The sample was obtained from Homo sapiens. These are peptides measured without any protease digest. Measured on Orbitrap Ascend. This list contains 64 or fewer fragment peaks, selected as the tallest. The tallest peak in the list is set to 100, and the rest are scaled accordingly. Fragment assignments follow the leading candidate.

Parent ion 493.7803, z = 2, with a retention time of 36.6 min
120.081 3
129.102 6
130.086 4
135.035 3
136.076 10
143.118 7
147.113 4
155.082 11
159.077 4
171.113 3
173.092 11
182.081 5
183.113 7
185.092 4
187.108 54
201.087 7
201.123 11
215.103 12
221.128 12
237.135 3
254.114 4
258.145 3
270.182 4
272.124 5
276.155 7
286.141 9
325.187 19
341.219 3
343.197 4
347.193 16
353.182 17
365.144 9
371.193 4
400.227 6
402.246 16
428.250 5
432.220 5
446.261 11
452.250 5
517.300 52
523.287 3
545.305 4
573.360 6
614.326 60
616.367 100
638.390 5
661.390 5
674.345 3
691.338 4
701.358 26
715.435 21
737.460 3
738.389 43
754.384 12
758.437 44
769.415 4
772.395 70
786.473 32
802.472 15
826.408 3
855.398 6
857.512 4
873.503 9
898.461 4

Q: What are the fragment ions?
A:
147.11 y1 +K
276.16 y2 +E
347.19 y3 +A
446.26 y4 +V
517.30 y5 +A
616.37 y6 +V
715.44 y7 +V
786.47 y8 +A
857.51 y9 +A
201.09 b2 +EA
272.12 b3 +A
371.19 b4 +V
129.10 y1-H2O
130.09 y1-NH3
258.15 y2-H2O
428.25 y4-H2O
254.11 b3-H2O
353.18 b4-H2O
452.25 b5-H2O
523.29 b6-H2O
173.09 a2
343.20 a4
270.18 int(AVV)
341.22 int(AAVV)

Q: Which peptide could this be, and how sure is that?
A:
- EAAVVAVAEK [0.99]